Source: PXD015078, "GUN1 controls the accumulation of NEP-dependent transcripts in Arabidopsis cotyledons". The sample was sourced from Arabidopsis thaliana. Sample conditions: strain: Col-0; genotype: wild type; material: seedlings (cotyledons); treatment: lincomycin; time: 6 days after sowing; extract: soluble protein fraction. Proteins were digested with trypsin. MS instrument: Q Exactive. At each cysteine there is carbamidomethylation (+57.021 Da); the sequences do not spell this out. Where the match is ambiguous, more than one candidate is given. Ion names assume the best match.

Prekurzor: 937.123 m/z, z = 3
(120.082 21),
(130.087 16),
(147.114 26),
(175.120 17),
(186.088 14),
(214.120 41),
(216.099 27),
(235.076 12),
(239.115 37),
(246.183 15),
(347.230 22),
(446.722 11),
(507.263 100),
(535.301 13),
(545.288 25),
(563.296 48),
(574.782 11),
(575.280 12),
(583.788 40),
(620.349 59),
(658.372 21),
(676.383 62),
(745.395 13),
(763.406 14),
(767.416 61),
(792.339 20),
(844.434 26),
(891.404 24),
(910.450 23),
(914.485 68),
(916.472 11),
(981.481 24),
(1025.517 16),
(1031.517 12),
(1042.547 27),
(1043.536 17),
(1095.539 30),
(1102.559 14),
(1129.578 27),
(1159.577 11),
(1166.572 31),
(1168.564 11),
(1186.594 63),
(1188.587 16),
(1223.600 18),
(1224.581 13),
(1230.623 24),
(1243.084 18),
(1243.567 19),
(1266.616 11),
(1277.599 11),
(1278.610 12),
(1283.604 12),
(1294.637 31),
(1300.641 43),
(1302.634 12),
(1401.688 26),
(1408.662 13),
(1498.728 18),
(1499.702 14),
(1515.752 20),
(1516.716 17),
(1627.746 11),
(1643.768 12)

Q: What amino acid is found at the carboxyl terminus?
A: Lysine, K.

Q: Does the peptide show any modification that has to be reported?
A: Yes, this peptide carries oxidation on M9.

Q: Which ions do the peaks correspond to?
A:
F immonium 120.08
y1-NH3 130.09
y1 147.11
internal AN 186.09
internal NT 216.10
internal SM(+15.99) 235.08
b2 239.12
y2 246.18
y3 347.23
b9-H2O++ 446.72
y4 507.26
a6 535.30
b6-H2O 545.29
b6 563.30
b12-H2O++ 574.78
b12-NH3++ 575.28
b12++ 583.79
y5 620.35
b7-H2O 658.37
b7 676.38
b8-H2O 745.40
b8 763.41
y6 767.42
b9 910.45
y7 914.49
b10 981.48
y8-NH3 1025.52
y8 1042.55
b11 1095.54
y9 1129.58
b12 1166.57
y10 1186.59
b13 1223.60
b14-CH4SO 1230.62
b14-NH3 1277.60
b14-NH3 isotope 1278.61
y11-NH3 1283.60
b14 1294.64
y11 1300.64
y12 1401.69
b15 1408.66
y13-NH3 1498.73
y13 1515.75

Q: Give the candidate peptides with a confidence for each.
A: {"HTGPGILSM(+15.99)ANAGANTNGSQFFICTVK": 0.99}

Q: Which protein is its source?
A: Peptidyl-prolyl cis-trans isomerase CYP19-2 (CYP19-2, Q9SKQ0), residues 100 to 126; the same sequence is also encoded elsewhere (other genes: 2).